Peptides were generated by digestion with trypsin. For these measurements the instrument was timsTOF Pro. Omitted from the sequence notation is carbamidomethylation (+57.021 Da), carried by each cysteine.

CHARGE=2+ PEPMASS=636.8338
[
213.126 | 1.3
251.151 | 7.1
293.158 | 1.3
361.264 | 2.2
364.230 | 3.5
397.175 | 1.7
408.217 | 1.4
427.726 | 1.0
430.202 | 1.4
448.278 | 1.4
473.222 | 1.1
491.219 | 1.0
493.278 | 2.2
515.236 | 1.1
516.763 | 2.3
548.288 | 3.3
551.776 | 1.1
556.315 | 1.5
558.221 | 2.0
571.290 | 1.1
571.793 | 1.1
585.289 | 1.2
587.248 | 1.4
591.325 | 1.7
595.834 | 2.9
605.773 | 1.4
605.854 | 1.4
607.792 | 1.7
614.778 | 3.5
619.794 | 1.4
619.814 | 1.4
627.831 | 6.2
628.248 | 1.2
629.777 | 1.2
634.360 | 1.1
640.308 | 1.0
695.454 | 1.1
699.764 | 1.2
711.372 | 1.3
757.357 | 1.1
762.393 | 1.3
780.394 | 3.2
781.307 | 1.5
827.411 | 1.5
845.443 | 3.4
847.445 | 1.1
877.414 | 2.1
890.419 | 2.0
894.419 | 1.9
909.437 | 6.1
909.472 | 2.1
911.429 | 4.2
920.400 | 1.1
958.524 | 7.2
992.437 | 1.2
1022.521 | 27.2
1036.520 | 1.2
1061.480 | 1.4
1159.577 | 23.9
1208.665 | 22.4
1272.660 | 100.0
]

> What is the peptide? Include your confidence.
IHIEM(ox)NASLTK (0.99)

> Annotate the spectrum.
251.151 b2, 448.278 y4, 493.278 b4, 571.290 y10-H2O^2+, 571.793 y10-H2O^2+ isotope, 627.831 parent-H2O^2+, 640.308 b5, 780.394 y7, 845.443 y8-CH4SO, 894.419 b8-H2O, 909.437 y8, 958.524 y9-CH4SO, 1022.521 y9, 1159.577 y10, 1272.660 parent